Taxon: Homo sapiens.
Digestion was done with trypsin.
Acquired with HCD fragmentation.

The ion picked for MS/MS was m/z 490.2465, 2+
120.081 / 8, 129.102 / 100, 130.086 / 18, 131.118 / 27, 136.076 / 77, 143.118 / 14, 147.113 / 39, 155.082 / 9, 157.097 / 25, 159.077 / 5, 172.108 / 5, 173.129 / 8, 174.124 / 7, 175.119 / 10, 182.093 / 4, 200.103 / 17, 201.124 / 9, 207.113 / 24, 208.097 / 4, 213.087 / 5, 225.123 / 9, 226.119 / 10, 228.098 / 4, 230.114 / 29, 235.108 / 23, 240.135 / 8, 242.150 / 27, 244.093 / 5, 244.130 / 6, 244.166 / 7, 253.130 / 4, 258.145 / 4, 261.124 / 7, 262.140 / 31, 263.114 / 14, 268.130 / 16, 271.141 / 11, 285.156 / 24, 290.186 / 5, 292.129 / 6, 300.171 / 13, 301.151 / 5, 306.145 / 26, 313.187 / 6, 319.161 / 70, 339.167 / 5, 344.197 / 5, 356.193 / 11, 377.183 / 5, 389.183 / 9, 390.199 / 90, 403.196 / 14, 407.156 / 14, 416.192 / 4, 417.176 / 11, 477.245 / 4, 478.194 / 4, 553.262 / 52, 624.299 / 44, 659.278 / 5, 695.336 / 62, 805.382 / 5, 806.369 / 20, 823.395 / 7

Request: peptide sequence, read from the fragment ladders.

The precursor's neutral mass is 978.478 Da, given m/z 490.2465 and charge 2+.

Stepping through the y ions from the C-terminus, beginning from water plus a proton (19.018):
y1 147.113: +128.095 = K
y2 262.140: +115.027 = D
y3 319.161: +57.021 = G
y4 390.199: +71.038 = A
y5 553.262: +163.063 = Y
y6 624.299: +71.037 = A
y7 695.336: +71.037 = A
y8 823.395: +128.059 = Q
MH+ exceeds the last y ion by 156.09, corresponding to a gap that fits R, or G + V (order open)

Series: b; read from: N-terminus; start: a proton (1.007):
b? 157.097: +156.090 = a gap that fits R, or G + V (order open)
b? 285.156: +128.059 = Q
b? 356.193: +71.037 = A

What the steps support is (156.090 Da)QAAYAGDK; they leave the rest open.

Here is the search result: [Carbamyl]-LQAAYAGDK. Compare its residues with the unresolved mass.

156.090: [Carbamyl]-L, 156.090 by calculation
Calculated mass 978.477 Da; observed 978.478 Da.

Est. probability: 0.99
Labelled peaks:
ion	m/z
a1	129.102
y1-NH3	130.086
immonium Y	136.076
y1	147.113
b1	157.097
internal QA-CO	172.108
internal QA	200.103
internal AY-CO	207.113
internal AY	235.108
internal AGD	244.093
y2-H2O	244.130
y2	262.140
b2-NH3	268.130
internal QAA	271.141
b2	285.156
internal YAG	292.129
y3-H2O	301.151
internal AAY	306.145
y3	319.161
b3-NH3	339.167
b3	356.193
internal AAYA	377.183
y4	390.199
y8-H2O^2	403.196
internal YAGD	407.156
y5	553.262
y6	624.299
y7	695.336
y8-H2O	805.382
y8-NH3	806.369
y8	823.395